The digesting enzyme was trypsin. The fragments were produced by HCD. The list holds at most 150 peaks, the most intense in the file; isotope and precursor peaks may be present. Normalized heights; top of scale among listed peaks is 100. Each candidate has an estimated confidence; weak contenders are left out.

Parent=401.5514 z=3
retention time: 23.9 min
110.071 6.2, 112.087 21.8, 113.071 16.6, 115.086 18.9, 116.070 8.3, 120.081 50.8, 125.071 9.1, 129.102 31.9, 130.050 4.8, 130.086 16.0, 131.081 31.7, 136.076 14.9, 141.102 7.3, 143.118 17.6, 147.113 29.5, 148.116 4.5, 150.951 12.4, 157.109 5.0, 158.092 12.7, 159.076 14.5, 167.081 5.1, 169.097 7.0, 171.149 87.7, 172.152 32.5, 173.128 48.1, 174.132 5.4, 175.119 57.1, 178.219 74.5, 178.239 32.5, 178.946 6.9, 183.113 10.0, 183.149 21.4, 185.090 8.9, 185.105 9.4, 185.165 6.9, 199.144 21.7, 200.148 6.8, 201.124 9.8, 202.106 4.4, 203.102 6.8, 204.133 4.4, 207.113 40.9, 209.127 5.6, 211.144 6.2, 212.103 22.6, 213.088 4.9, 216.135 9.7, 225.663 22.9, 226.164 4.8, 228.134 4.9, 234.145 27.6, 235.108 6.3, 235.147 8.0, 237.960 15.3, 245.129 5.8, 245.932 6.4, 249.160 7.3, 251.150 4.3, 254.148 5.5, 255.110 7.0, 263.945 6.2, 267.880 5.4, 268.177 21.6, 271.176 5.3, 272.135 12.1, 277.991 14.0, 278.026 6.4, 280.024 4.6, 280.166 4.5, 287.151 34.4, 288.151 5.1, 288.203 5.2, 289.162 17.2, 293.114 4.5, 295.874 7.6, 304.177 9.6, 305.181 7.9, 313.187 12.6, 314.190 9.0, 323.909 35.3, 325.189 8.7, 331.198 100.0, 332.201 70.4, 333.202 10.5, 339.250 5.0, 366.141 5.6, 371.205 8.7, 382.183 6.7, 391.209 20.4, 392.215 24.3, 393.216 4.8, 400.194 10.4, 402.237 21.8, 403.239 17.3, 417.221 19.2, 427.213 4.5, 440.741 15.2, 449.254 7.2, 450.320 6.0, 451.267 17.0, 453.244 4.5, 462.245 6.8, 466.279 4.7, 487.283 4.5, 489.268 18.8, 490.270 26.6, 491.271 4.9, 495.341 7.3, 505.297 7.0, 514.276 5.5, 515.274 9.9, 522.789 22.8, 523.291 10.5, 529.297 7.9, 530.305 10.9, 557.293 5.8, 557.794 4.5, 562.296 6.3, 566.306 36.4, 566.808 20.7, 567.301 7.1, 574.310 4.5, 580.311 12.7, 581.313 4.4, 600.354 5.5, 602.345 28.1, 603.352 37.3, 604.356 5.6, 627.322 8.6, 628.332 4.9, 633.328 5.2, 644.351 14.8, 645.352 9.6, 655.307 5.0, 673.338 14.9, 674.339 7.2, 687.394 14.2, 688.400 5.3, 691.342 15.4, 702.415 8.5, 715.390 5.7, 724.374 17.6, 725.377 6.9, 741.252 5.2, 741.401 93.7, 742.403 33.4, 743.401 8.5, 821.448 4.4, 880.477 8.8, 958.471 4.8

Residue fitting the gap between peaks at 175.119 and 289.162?
Here the gap is 114.043, a match for asparagine (N) with its residue mass of 114.043.

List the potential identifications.
ASFRPNIQNR, 99%

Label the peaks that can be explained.
y6 = 741.401, y1 = 175.119, imm F = 120.081, y9++ = 566.306, y6 isotope = 742.403, a2 = 131.081, y8++ = 522.789, imm R-NH3 = 112.087, y9++ isotope = 566.808, internal SFR = 391.209, y3 = 417.221, y6-NH3 = 724.374, y2 = 289.162, y7-NH3++ = 440.741, b6 = 673.338, y5 = 644.351, b2 = 159.076, y1-NH3 = 158.092, y2-NH3 = 272.135, y4 = 530.305, y8++ isotope = 523.291, internal FRPN = 515.274, a6 = 645.352, y7-NH3 = 880.477, y6++ = 371.205, internal PNI = 325.189, y5-NH3 = 627.322, y6 2nd isotope = 743.401, y7++ = 449.254, b6 isotope = 674.339, y6-NH3 isotope = 725.377, b4 = 462.245, y8-NH3++ = 514.276, y1-H2O = 157.109, y5-NH3 isotope = 628.332, internal PNIQ = 453.244

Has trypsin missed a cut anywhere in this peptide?
No, none.

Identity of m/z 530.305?
Peak m/z 530.305 -> y4: the last 4 residues (IQNR), charge 1+.

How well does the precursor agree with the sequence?
Error +0.6 ppm vs. calculated m/z 401.5511.

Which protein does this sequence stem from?
(thale cress) hypothetical protein (AT9943_LOCUS5108, A0A7G2E7S7), residues 98 to 107; number of other genes with the same peptide: 4.